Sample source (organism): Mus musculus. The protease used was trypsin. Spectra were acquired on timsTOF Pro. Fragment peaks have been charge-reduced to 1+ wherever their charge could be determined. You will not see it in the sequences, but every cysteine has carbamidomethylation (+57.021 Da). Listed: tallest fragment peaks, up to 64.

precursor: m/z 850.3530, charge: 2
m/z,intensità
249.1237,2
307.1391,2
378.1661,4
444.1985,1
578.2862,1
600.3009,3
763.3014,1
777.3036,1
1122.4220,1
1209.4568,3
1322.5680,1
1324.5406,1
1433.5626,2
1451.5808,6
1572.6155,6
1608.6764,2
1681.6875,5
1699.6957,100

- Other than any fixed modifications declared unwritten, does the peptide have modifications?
  No, nothing to report.

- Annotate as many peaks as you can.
  307.1391 = y2 +CK, 444.1985 = y3 +H, 600.3009 = y4 +R, 1122.4220 = y8, 1209.4568 = y9 +S, 1451.5808 = y11 +EI, 249.1237 = b2 +TF, 378.1661 = b3 +E, 578.2862 = b5 +IS, 777.3036 = b12^2, 1433.5626 = y11-H2O, 1699.6957 = parent

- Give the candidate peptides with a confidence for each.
  TFEISCCSDRHCK, 0.99

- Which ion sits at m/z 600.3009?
  Ion: y4. m/z: 600.3009. Corresponds to the last 4 residues (RHCK), charge 1+.

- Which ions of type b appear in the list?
  b2, b3, b5 and b12.